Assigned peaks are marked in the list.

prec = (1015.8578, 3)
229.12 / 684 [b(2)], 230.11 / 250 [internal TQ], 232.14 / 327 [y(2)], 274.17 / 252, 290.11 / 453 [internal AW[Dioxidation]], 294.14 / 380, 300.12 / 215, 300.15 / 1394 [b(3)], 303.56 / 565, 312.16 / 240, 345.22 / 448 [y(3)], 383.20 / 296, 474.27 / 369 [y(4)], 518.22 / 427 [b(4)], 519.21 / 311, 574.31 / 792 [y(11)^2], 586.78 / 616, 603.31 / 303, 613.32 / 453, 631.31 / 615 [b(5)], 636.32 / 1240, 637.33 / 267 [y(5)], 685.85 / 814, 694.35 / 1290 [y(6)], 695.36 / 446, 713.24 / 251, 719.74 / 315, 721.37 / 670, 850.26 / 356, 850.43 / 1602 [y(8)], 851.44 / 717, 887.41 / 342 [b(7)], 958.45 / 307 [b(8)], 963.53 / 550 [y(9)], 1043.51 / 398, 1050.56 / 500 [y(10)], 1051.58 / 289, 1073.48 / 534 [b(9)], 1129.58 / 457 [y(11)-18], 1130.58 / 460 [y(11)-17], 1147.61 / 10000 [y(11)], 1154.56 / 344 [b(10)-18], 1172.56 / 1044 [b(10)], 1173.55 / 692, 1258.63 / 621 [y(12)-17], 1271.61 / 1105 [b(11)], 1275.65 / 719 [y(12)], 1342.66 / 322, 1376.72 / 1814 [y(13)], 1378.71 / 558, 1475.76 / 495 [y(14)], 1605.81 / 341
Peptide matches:
- DLAW[Dioxidation]LQQADVVVAEVTQPSLGVGYELGR, probability 0.90
Monoisotopic mass: 3044.5455 Da; Precursor mass error: +2.0 ppm; Backbone bonds with an ion: 21 of 27; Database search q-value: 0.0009; From protein: 2'-deoxynucleoside 5'-phosphate N-hydrolase 1 (DNPH1, E1BM28); Residues: 74-101; Protein's organism: Bos taurus; Precursor neutral mass: 3044.552 Da

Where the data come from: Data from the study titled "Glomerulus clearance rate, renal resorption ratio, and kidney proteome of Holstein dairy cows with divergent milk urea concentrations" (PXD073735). Sample organism: Bos taurus. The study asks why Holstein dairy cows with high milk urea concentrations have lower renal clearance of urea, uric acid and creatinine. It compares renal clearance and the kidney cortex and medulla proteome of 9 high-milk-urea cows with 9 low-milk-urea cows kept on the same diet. Conditions of this sample: strain: German Holstein; material: kidney cortex and medulla; medium: total mixed ration, 15% crude protein. Protease: trypsin. Note that the instrument was Q Exactive HF.